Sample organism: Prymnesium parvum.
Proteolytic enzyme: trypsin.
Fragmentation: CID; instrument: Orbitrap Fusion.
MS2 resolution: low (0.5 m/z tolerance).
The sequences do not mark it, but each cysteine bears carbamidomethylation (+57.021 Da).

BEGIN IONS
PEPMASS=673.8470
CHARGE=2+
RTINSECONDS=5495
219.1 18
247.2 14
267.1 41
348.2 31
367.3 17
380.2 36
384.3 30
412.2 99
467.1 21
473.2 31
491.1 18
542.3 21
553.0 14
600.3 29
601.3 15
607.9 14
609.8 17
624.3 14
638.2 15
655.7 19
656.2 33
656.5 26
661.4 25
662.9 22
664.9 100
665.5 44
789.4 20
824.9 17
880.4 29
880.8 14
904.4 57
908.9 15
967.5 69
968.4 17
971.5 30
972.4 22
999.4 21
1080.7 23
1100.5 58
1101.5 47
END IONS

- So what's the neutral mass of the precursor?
  First m/z − 1.00728, then × 2: 1345.679 Da.

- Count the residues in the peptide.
  It contains 12 residues.

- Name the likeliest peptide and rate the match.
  {"[Acetyl]-SHLSGFSSLLEK": "99%"}

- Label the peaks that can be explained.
  y7²⁺ (412.2), y8 (880.4), y9 (967.5), y10 (1080.7), y11²⁺ (609.8), b2 (267.1), b3 (380.2), b4 (467.1), prec-H2O²⁺ (664.9), y9+i (968.4)

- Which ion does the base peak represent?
  m/z 664.9, ion prec-H2O²⁺, the whole peptide after loss of water.

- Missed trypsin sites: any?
  Missed sites: 0.

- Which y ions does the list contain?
  y7, y8, y9, y10 and y11.

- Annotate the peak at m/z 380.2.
  m/z 380.2 corresponds to b3, i.e. the first 3 residues (SHL), charge 1+.